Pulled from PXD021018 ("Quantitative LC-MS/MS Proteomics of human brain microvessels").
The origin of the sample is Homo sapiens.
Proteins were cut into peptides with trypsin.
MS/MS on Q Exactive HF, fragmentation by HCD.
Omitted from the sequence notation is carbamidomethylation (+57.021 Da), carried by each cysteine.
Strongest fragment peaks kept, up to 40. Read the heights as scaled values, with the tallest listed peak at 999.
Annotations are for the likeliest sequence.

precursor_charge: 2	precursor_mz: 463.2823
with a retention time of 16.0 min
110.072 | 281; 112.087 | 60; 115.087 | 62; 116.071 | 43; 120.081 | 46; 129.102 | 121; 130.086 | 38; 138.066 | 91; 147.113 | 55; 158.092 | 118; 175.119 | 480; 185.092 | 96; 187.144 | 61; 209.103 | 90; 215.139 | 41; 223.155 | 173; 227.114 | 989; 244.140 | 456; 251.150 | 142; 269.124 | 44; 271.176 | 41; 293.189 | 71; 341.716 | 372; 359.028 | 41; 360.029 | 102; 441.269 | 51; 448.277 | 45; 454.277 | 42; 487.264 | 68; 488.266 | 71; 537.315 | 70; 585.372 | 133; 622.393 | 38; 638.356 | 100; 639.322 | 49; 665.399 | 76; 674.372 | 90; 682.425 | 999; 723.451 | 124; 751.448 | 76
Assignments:
m/z 175.12: y1 +R
m/z 585.37: y5
m/z 293.19: y5²⁺
m/z 682.43: y6 +P
m/z 341.72: y6²⁺
m/z 244.14: b2 +SR
m/z 537.32: b5 +PPV
m/z 638.36: b6 +T
m/z 751.45: b7 +L
m/z 158.09: y1-NH3
m/z 271.18: y2-NH3
m/z 665.40: y6-NH3
m/z 227.11: b2-NH3
m/z 723.45: a7
m/z 454.28: p-H2O²⁺
m/z 187.14: internal-TL-CO
m/z 215.14: internal-TL
m/z 112.09: Imm-R-NH3
Interpretation: SRPPVTLR
Estimated probability: 98%
Formula: C40H72N14O11
Mass error: -0.5 ppm
Backbone bonds with an ion: 5 of 7
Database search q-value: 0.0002
Neutral mass: 924.550 Da
Cleavage: one end was not made by the enzyme
Residues the ladder does not order: S1-R2, P4-V5